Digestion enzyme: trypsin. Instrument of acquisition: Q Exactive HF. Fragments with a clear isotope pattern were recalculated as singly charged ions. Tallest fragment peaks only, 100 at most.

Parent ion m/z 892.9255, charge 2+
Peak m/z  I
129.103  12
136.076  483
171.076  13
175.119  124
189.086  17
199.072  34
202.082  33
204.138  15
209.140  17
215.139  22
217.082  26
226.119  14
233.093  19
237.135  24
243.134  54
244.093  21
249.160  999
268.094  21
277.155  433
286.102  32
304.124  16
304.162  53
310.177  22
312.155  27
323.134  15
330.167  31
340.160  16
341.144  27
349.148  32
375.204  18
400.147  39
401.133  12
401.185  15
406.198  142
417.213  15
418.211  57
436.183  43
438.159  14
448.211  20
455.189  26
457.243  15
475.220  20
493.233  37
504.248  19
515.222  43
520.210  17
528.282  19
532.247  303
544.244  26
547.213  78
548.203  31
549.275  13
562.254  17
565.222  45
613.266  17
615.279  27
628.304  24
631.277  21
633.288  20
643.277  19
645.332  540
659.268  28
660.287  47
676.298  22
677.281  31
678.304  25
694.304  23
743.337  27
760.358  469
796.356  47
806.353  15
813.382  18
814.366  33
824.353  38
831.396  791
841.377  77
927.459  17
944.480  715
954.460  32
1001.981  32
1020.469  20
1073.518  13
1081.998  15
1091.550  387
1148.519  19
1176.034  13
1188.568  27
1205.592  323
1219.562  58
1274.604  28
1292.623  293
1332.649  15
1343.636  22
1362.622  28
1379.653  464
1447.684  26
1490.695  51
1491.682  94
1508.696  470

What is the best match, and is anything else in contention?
{"YIESSNFLADINNER": "99%"}

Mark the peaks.
- 175.12: y_1
- 304.16: y_2
- 532.25: y_4
- 645.33: y_5
- 760.36: y_6
- 831.40: y_7
- 944.48: y_8
- 1091.55: y_9
- 1205.59: y_10
- 1292.62: y_11
- 1379.65: y_12
- 1508.70: y_13
- 277.16: b_2
- 406.20: b_3
- 493.23: b_4
- 694.30: b_6
- 841.38: b_7
- 954.46: b_8
- 515.22: y_4-NH3
- 628.30: y_5-NH3
- 743.34: y_6-NH3
- 813.38: y_7-H2O
- 814.37: y_7-NH3
- 927.46: y_8-NH3
- 1188.57: y_10-NH3
- 1274.60: y_11-H2O
- 1362.62: y_12-NH3
- 1490.70: y_13-H2O
- 1491.68: y_13-NH3
- 475.22: b_4-H2O
- 562.25: b_5-H2O
- 676.30: b_6-H2O
- 677.28: b_6-NH3
- 824.35: b_7-NH3
- 249.16: a_2
- 189.09: ES-CO internal
- 199.07: ES-H2O internal
- 202.08: SN internal
- 215.14: IE-CO internal
- 217.08: ES internal
- 243.13: IE internal
- 244.09: NE internal
- 312.16: IES-H2O internal
- 330.17: IES internal
- 349.15: SNF internal
- 375.20: NFL internal
- 436.18: SSNF internal
- 136.08: Imm-Y

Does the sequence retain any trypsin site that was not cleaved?
No.

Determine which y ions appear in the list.
y1, y2, y4, y5, y6, y7, y8, y9, y10, y11, y12 and y13.

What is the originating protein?
Palmitoyl-protein thioesterase 1 (BJF96_g3538, A0AA44WLN8), residues 203 to 217 (shared; other genes: 1).

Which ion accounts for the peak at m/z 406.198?
m/z 406.198 is identified as b_3, representing the first 3 residues (YIE), charge 1+.